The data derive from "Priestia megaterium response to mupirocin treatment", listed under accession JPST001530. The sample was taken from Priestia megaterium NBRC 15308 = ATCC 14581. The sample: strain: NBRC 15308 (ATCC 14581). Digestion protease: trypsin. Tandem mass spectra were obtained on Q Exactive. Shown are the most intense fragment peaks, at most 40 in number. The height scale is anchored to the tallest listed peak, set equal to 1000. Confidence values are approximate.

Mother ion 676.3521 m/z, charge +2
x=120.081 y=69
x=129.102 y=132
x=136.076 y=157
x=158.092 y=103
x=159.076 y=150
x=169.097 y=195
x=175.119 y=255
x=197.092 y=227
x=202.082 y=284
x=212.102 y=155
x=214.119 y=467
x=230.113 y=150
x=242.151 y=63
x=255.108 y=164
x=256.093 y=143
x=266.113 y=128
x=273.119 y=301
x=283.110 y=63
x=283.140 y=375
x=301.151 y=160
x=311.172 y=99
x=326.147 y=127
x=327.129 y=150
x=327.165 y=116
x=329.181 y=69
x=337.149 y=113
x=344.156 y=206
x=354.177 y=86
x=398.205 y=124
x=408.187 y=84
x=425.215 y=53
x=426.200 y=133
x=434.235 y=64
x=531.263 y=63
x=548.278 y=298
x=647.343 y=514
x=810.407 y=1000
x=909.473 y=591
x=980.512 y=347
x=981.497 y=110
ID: VNSAAVYVNASTR, probability 99%
Monoisotopic mass: 1350.6892 Da | Mass error: +0.3 ppm | Matched intensity: 79% | Cleavages seen: 9 of 12 | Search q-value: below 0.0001 | Species: Priestia megaterium | Precursor neutral mass: 1350.690 Da
Labelled peaks: imm Y at 136.076, y1-NH3 at 158.092, int. SA at 159.076, y1 at 175.119, b2-NH3 at 197.092, int. NS at 202.082, int. SAA-H2O at 212.102, b2 at 214.119, int. SAA at 230.113, int. AAV at 242.151, int. NSA-H2O at 255.108, int. NSA at 273.119, b3-H2O at 283.140, b3 at 301.151, int. SAAV at 329.181, int. NSAA at 344.156, b4-H2O at 354.177, b5-H2O at 425.215, b5-NH3 at 426.200, y4 at 434.235, y5 at 548.278, y6 at 647.343, y7 at 810.407, y8 at 909.473, y9 at 980.512